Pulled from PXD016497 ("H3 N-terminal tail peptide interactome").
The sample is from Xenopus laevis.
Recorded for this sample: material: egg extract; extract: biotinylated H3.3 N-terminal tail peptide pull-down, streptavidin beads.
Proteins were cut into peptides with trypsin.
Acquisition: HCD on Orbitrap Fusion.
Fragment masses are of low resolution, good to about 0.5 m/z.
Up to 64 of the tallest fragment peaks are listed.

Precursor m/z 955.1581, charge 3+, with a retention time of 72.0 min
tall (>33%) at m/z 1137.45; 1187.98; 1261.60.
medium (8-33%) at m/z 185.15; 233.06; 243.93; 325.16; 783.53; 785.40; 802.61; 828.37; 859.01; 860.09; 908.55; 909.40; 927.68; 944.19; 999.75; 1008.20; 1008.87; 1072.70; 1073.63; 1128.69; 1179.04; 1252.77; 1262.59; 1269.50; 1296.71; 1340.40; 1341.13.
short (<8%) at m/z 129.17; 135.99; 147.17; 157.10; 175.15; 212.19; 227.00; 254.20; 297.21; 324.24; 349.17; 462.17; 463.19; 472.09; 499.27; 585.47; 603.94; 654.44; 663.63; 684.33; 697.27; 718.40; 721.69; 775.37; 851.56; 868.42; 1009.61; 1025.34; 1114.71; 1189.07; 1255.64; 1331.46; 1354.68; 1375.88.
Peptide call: LASAFTEEQAVLYNQRVDEISPNIR
Match confidence: secure, 99%
Elemental formula: C125H199N35O42
Monoisotopic mass: 2862.4512 Da
Precursor mass error: +0.4 ppm
Peak annotations:
ion	m/z
Y immonium	135.99
y1	175.15
b2	185.15
b3-18	254.20
b4-18	325.16
y4	499.27
y13(2+)	802.61
y7	828.37
y14(2+)	859.01
y15(2+)	908.55
y16(2+)	944.19
y17(2+)	1008.20
b18-18(2+)	1009.61
y18(2+)	1072.70
y19(2+)	1137.45
y20-18(2+) or y20-17(2+)	1179.04
y20(2+)	1187.98
y21(2+)	1261.60
y22(2+)	1296.71
y23(2+)	1340.40
y24(2+)	1375.88